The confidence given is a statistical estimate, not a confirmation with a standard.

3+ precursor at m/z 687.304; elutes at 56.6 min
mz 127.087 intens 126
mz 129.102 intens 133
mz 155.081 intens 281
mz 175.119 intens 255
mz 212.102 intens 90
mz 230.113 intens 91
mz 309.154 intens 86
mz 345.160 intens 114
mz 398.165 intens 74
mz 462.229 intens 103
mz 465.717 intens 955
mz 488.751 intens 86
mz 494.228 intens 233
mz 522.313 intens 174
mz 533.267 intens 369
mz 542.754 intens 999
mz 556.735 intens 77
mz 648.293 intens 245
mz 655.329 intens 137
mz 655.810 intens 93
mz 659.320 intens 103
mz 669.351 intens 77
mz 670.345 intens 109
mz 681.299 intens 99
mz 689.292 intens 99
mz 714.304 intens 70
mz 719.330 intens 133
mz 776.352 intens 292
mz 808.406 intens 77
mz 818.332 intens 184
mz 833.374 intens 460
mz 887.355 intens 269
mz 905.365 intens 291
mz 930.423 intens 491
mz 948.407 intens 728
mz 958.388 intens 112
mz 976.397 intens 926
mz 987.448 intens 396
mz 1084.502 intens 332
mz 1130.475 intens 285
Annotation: 175.119 y1, 462.229 y4, 533.267 y5, 648.293 y6, 719.330 y7, 776.352 y8, 833.374 y9, 930.423 y10, 465.717 y10++, 987.448 y11, 494.228 y11++, 1084.502 y12, 542.754 y12++, 689.292 b5, 818.332 b6, 905.365 b7, 976.397 b8, 1130.475 b10, 887.355 b7-H2O, 958.388 b8-H2O, 556.735 b10-H2O++, 948.407 a8, 681.299 prec-H2O+++, 127.087 int(PG-CO), 155.081 int(PG), 212.102 int(GPG), 230.113 int(AAS), 309.154 int(PGPG), 398.165 int(PGGAD)
Candidate peptides:
* (ac)-MERTEESAPGPGGADAASER | very strong, 99%
PTMs: acetylation on the N-terminus
Chemical formula: C81H130N26O35S
Monoisotopic mass: 2058.8913 Da
Matched intensity: 89%
Bonds covered: 13 of 19
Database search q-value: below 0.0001
Protein match: Multidrug and toxin extrusion protein 1 (Slc47a1, Q8K0H1)
Location: 1-20
Order not fixed by the main ion series: M1-E5, A17-E19

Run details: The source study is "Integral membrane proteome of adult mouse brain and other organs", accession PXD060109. Sample from Mus musculus. Conditions of this sample: genotype: wild type; material: kidney; extract: integral membrane fraction (carbonate-extracted); time: adult. The sample was digested using trypsin.